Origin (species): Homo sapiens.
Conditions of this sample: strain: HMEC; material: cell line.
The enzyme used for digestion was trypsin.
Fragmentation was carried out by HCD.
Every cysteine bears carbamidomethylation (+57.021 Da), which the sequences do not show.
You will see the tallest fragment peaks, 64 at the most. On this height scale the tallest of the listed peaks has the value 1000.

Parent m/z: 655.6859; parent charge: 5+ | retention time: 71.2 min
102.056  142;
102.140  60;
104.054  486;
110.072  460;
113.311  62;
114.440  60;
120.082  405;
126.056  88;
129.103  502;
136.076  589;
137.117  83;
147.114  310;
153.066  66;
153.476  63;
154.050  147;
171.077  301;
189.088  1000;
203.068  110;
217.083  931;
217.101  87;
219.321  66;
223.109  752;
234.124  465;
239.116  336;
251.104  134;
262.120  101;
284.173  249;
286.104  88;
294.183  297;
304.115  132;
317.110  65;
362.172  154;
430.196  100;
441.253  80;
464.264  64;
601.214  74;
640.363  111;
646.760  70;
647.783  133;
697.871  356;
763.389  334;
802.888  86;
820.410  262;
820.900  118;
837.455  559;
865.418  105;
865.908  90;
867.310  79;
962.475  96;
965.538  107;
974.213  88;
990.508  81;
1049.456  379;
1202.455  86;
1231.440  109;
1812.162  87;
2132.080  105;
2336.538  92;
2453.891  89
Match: SESYSEDKCDMDSTNMDSNLKPEEVVHK
Probability: 90%
Alternative assignments: n/a
Monoisotopic mass: 3273.3748 Da; Matched intensity: 62%; Cleavages seen: 11 of 27; From protein: Biorientation of chromosomes in cell division protein 1-like 1 (BOD1L1, Q8NFC6); Precursor neutral mass: 3273.393 Da; Order not shown by the fragments: S1-E2, Y4-D10, M11-T14, S18-L20, P22-V26
Peaks accounted for: immonium E = 102.06, immonium M = 104.05, immonium H = 110.07, y1-H2O = 129.10, immonium Y = 136.08, y1 = 147.11, a2 = 189.09, internal-DS = 203.07, b2 = 217.08, internal-SY-CO = 223.11, internal-SY = 251.10, y2 = 284.17, b3-H2O = 286.10, b3 = 304.12, internal-DSN = 317.11, internal-DSNL = 430.20, b10++ = 601.21, y11++ = 640.36, y12++ = 697.87, y13++ = 763.39, y14++ = 820.41, y7 = 837.46, y8 = 965.54